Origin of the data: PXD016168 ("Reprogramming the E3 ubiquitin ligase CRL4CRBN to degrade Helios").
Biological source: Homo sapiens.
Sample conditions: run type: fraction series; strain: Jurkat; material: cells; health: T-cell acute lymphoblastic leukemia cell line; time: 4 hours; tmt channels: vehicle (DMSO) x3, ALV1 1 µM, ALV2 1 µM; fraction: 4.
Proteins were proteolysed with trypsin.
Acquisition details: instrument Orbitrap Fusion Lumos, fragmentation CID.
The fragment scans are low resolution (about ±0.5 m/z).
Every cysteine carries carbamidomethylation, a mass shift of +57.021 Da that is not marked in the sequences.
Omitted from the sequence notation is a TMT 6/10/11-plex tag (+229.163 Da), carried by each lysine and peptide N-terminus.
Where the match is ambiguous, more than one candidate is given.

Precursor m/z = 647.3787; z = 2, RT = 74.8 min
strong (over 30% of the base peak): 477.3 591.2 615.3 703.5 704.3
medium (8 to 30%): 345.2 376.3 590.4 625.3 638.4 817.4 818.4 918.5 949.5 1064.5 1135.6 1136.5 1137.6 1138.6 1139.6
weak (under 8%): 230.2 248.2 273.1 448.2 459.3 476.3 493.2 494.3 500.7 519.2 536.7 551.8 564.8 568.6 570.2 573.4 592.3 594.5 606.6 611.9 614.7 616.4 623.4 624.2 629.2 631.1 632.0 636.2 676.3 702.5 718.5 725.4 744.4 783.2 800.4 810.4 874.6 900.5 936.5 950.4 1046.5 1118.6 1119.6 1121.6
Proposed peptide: DMDIITK
Match confidence: high
Modified residues: only the fixed ones | Elemental formula: C51[13C]8H102N10[15N]2O17S | Monoisotopic mass: 1292.7416 Da | Mass error: +1.0 ppm | Share of listed intensity explained: 53% | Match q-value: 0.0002 | Source protein: Pre-mRNA-splicing factor 18 (PRPF18, Q99633) | Position in protein: 184-190 | Species: Homo sapiens | Observed mass: 1292.743 Da | Order not fixed by the main ion series: none
Ion assignments:
| m/z | ion |
|---|---|
| 345.2 | b1 |
| 376.3 | y1 |
| 448.2 | a2 |
| 476.3 | b2 |
| 477.3 | y2 |
| 590.4 | y3 |
| 591.2 | b3 |
| 592.3 | b3 iso1 |
| 638.4 | p-H2O^2 |
| 703.5 | y4 |
| 800.4 | y5-H2O |
| 817.4 | b5 |
| 900.5 | b6-H2O |
| 918.5 | b6 |
| 949.5 | y6 |
| 950.4 | y6 iso1 |